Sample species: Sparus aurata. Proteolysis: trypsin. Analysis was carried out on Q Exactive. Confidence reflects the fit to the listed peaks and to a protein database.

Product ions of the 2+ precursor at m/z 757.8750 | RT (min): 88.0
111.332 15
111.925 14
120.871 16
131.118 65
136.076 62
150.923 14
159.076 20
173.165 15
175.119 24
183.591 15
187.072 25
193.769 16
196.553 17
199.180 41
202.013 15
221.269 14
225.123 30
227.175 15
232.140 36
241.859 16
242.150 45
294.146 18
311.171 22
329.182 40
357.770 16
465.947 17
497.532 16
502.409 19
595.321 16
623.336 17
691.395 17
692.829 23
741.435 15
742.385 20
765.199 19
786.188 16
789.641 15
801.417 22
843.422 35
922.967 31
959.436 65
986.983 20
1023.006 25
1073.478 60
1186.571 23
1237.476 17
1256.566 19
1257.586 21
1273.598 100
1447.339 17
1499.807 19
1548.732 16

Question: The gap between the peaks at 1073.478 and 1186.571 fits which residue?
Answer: They sit 113.093 apart, and that matches leucine or isoleucine (L/I) (residue mass 113.084).

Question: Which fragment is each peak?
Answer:
m/z 175.119: y1+
m/z 232.140: y2+
m/z 595.321: y5+
m/z 742.385: y6+
m/z 959.436: y8+
m/z 1073.478: y9+
m/z 1186.571: y10+
m/z 1273.598: y11+
m/z 242.150: b2+
m/z 329.182: b3+
m/z 1256.566: y11-NH3+
m/z 225.123: b2-NH3+
m/z 311.171: b3-H2O+
m/z 136.076: imm(Y)

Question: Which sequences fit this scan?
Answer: IQSLNGC[Carbamidomethyl]FSYIGR (high)

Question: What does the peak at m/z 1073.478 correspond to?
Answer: At m/z 1073.478: y9+, corresponding to the last 9 residues (NGCFSYIGR), charge 1+.

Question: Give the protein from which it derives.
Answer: Metalloendopeptidase (LOC115586110, A0A671XG76), residues 123 to 135.

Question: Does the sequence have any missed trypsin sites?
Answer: None present.